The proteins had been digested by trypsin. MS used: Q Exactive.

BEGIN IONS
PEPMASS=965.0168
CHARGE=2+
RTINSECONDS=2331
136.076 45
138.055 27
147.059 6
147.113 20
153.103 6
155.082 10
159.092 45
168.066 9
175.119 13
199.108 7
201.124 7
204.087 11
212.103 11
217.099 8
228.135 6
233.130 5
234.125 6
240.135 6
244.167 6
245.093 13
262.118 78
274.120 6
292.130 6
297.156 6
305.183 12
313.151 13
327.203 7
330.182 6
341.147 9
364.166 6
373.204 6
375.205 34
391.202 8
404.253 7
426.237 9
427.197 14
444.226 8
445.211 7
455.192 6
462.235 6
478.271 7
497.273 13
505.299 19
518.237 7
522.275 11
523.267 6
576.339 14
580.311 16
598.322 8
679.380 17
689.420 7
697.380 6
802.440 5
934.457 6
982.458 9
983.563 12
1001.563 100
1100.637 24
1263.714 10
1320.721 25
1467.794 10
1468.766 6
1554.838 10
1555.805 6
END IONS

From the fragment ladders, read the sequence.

Precursor m/z 965.0168 at 2+ works out to 1928.019 Da neutral mass.

y ladder (C-terminus first), start = water + proton (19.018):
y1 147.113: +128.095 = K
y3 305.183: +158.070 = a mass that would fit A + S, or G + T
y4 404.253: +99.070 = V
y5 505.299: +101.046 = T
y6 576.339: +71.040 = A
y7 689.420: +113.081 = L/I
y? 1001.563: +312.143 = a stretch that the mass alone does not identify
y? 1100.637: +99.074 = V
y? 1263.714: +163.077 = Y
y? 1320.721: +57.007 = G
y? 1467.794: +147.073 = F
y? 1554.838: +87.044 = S
Last y ion to whole peptide (MH+): 374.19 = a stretch that the mass alone does not identify

b series, read from the N-terminus, beginning at a proton (1.007):
b2 262.118: +261.111 = a mass that would fit F + N
b3 375.205: +113.087 = L/I
b4 462.235: +87.030 = S

These steps get as far as <261.111>LSFGYV<312.143>LATV<158.070>K, leaving the gaps open. L is written for L/I.

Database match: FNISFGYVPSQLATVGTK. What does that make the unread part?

- FN: calculated 261.111, observed 261.111
- PSQ: calculated 312.143, observed 312.143
- GT: calculated 158.069, observed 158.070
The whole peptide comes to 1928.004 Da, against 1928.019 measured.

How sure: 90%
Marked peaks: 136.076 (immonium Y); 147.113 (y(1)); 201.124 (internal IS); 228.135 (internal NI); 234.125 (a(2)); 245.093 (b(2)-NH3); 262.118 (b(2)); 274.120 (internal SFG-H2O); 292.130 (internal SFG); 305.183 (y(3)); 313.151 (internal PSQ); 375.205 (b(3)); 404.253 (y(4)); 426.237 (internal PSQL); 444.226 (b(4)-H2O); 445.211 (b(4)-NH3); 455.192 (internal SFGY); 462.235 (b(4)); 497.273 (internal PSQLA); 505.299 (y(5)); 576.339 (y(6)); 598.322 (internal PSQLAT); 689.420 (y(7)); 983.563 (y(10)-H2O); 1001.563 (y(10)); 1100.637 (y(11)); 1263.714 (y(12)); 1320.721 (y(13)); 1467.794 (y(14)); 1554.838 (y(15))